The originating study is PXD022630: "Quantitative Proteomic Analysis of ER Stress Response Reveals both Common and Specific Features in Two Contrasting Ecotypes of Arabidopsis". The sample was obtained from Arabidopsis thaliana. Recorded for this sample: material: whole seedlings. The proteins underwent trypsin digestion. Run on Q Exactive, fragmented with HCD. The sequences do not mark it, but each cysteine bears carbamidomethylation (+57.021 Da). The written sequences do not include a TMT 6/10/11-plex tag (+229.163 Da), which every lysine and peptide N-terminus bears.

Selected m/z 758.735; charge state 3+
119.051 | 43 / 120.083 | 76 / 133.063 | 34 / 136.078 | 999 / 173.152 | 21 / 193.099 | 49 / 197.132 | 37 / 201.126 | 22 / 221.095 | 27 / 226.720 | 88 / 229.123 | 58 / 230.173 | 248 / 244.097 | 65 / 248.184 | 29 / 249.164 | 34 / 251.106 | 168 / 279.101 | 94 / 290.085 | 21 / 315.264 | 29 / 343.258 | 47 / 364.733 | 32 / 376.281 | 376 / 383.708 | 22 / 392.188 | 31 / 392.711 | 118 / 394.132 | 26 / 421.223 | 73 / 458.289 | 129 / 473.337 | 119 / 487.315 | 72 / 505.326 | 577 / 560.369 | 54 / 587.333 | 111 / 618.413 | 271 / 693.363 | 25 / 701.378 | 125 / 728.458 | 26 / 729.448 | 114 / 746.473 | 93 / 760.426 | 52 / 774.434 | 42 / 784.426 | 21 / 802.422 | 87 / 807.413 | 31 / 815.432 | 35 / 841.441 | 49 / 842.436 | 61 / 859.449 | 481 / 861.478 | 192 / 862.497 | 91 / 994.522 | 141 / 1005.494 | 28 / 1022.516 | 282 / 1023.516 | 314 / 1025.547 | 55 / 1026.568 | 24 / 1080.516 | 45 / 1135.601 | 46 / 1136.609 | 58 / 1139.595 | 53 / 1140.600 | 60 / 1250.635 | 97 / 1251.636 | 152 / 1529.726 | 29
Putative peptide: LDENTGYIDYDQLEK - 99%
Monoisotopic mass: 2273.1469 Da
Matched intensity: 78%
Backbone bonds with an ion: 13 of 14
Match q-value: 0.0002
Measured neutral mass: 2273.183 Da
Stretches of unproven order: Y10-D11
Peak identities:
119.051 | 43 [?] / 120.083 | 76 [?] / 133.063 | 34 [?] / 136.078 | 999 [imm Y] / 173.152 | 21 [?] / 193.099 | 49 [internal GY-CO] / 197.132 | 37 [?] / 201.126 | 22 [internal ID-CO] / 221.095 | 27 [internal GY] / 226.720 | 88 [?] / 229.123 | 58 [internal ID] / 230.173 | 248 [whole tag] / 244.097 | 65 [internal EN] / 248.184 | 29 [?] / 249.164 | 34 [?] / 251.106 | 168 [internal DY-CO] / 279.101 | 94 [internal DY] / 290.085 | 21 [?] / 315.264 | 29 [a1] / 343.258 | 47 [b1] / 364.733 | 32 [y4-H2O²⁺] / 376.281 | 376 [y1] / 383.708 | 22 [?] / 392.188 | 31 [internal YID] / 392.711 | 118 [?] / 394.132 | 26 [internal DYD] / 421.223 | 73 [?] / 458.289 | 129 [b2] / 473.337 | 119 [?] / 487.315 | 72 [y2-H2O] / 505.326 | 577 [y2] / 560.369 | 54 [?] / 587.333 | 111 [b3] / 618.413 | 271 [y3] / 693.363 | 25 [?] / 701.378 | 125 [b4] / 728.458 | 26 [y4-H2O] / 729.448 | 114 [y4-NH3] / 746.473 | 93 [y4] / 760.426 | 52 [?] / 774.434 | 42 [a5] / 784.426 | 21 [?] / 802.422 | 87 [b5] / 807.413 | 31 [?] / 815.432 | 35 [?] / 841.441 | 49 [b6-H2O] / 842.436 | 61 [?] / 859.449 | 481 [b6] / 861.478 | 192 [?] / 862.497 | 91 [?] / 994.522 | 141 [a7] / 1005.494 | 28 [b7-NH3] / 1022.516 | 282 [b7] / 1023.516 | 314 [b7 isotope] / 1025.547 | 55 [?] / 1026.568 | 24 [?] / 1080.516 | 45 [?] / 1135.601 | 46 [b8] / 1136.609 | 58 [b8 isotope] / 1139.595 | 53 [y7] / 1140.600 | 60 [y7 isotope] / 1250.635 | 97 [b9] / 1251.636 | 152 [?] / 1529.726 | 29 [?]